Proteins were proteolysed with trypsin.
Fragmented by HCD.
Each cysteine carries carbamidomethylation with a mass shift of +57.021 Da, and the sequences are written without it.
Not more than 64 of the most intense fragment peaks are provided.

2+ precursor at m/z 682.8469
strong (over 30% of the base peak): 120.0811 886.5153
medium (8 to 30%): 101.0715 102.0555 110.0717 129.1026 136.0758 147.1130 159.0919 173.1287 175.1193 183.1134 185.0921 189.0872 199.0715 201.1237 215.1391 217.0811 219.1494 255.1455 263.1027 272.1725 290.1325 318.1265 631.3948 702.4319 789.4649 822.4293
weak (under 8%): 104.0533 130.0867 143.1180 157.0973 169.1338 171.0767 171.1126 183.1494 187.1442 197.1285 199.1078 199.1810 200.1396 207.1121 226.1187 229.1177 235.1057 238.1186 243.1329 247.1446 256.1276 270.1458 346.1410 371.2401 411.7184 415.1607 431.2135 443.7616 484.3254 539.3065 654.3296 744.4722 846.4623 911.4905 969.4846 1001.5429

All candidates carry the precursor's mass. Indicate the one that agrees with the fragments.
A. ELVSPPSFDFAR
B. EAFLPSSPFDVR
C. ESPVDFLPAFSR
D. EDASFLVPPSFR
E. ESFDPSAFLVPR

Candidate E. Matched ions (b and y): 2 for A, 1 for B, 2 for C, 1 for D and 11 for E.

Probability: 0.99
Identified fragments: 102.0555 [a1], 120.0811 [imm. F], 157.0973 [int. PS-CO], 169.1338 [int. VP-CO], 175.1193 [y1], 185.0921 [int. PS], 189.0872 [a2], 197.1285 [int. VP], 199.0715 [b2-H2O], 217.0811 [b2], 238.1186 [int. PSA-H2O], 255.1455 [y2-NH3], 256.1276 [int. PSA], 263.1027 [int. FD], 272.1725 [y2], 346.1410 [b3-H2O], 371.2401 [y3], 443.7616 [y8++], 484.3254 [y4], 631.3948 [y5], 702.4319 [y6], 789.4649 [y7], 886.5153 [y8], 1001.5429 [y9]